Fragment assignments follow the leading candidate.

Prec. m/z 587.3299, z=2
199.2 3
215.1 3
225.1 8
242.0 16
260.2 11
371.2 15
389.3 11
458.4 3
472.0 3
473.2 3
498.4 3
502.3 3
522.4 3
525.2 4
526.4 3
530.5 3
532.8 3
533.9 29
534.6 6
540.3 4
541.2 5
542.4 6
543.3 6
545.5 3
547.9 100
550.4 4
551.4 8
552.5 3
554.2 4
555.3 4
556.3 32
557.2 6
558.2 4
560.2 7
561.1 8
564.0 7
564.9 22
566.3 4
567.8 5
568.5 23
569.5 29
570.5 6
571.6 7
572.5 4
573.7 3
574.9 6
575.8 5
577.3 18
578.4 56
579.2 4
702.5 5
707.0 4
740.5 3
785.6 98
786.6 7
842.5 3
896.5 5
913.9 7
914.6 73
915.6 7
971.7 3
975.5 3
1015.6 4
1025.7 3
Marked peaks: 502.3: y4; 785.6: y7; 914.6: y8; 1015.6: y9; 389.3: b3; 371.2: b3-H2O; 260.2: b2 or y2; 578.4: parent-H2O²⁺; 786.6: y7 iso1; 915.6: y8 iso1
Suggested sequence: (+57.02)-TTEPVSELLK (low, 40%); alternatively something else (low, 60%)
Neutral mass: 1172.645 Da

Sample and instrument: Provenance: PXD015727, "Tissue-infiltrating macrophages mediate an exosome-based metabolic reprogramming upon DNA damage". organism=Mus musculus. Conditions of this sample: run type: fraction series; material: bone marrow-derived macrophage conditioned medium; medium: serum-free medium; time: 24 hours culture; extract: SDS-PAGE gel slices, in-gel trypsin digest. The protease used was trypsin. The instrument was LTQ Orbitrap. Fragments were measured at unit resolution, so match them within 0.5 m/z.